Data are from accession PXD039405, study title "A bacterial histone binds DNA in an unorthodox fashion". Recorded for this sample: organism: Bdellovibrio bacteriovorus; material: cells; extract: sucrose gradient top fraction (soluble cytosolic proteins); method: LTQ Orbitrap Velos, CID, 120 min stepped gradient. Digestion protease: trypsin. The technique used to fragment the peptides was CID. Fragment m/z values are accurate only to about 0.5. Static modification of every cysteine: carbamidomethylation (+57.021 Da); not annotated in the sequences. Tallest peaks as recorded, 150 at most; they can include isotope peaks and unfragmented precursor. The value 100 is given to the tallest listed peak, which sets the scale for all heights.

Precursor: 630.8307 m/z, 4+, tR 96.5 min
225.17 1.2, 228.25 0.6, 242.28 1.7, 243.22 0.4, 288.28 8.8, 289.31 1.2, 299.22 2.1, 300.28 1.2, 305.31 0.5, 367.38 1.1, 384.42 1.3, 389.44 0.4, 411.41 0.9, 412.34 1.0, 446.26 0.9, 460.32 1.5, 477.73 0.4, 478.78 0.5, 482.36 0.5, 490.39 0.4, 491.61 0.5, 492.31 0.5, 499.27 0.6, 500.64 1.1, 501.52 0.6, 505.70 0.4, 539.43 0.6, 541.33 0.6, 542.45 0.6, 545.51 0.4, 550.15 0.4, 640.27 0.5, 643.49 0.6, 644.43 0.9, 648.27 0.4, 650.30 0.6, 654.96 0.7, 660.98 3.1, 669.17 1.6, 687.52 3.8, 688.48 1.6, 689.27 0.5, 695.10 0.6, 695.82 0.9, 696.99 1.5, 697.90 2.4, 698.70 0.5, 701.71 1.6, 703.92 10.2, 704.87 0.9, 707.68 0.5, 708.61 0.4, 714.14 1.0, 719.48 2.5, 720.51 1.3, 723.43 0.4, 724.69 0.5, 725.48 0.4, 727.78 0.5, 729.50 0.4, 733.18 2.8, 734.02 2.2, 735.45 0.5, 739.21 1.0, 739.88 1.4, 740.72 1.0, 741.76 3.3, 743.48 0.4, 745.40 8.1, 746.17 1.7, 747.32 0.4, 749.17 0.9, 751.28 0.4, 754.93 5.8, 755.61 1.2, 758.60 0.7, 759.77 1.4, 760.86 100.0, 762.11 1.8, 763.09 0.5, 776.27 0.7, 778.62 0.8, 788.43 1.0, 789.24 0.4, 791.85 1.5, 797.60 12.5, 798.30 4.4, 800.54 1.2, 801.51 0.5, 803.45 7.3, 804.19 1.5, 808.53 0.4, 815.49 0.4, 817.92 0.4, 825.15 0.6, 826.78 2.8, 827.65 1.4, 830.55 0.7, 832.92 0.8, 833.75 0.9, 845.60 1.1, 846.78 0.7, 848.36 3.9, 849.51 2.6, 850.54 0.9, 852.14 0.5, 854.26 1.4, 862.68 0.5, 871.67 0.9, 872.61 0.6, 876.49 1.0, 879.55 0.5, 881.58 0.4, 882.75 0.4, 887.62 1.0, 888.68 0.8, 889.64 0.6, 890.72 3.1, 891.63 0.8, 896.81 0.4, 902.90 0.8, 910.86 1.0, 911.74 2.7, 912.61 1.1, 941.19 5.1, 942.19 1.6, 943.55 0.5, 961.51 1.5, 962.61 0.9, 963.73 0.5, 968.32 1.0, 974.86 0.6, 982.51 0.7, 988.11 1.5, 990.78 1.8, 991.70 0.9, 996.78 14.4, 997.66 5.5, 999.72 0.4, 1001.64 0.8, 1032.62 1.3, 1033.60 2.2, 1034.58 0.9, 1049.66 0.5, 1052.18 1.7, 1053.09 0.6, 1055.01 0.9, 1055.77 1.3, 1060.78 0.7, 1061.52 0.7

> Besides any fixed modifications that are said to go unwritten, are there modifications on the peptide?
Nope.

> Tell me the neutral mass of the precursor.
Computed: 2519.294 Da. Method: (m/z − 1.00728) × 4.

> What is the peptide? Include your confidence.
IQGIEVTDAEKPTHNSLNIGDIR (very high)

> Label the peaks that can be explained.
y2 = 288.28 | b3 = 299.22 | y6 = 687.52 | y6+i = 688.48 | y19³⁺ = 703.92 | y13²⁺ = 733.18 | b21³⁺ = 745.40 | b14²⁺ or y21³⁺ = 760.86 | y14²⁺ = 797.60 | y22³⁺ = 803.45 | y16²⁺ = 890.72 | y17²⁺ = 941.19

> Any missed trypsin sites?
Missed sites: 0.

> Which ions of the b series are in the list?
b3 and b21.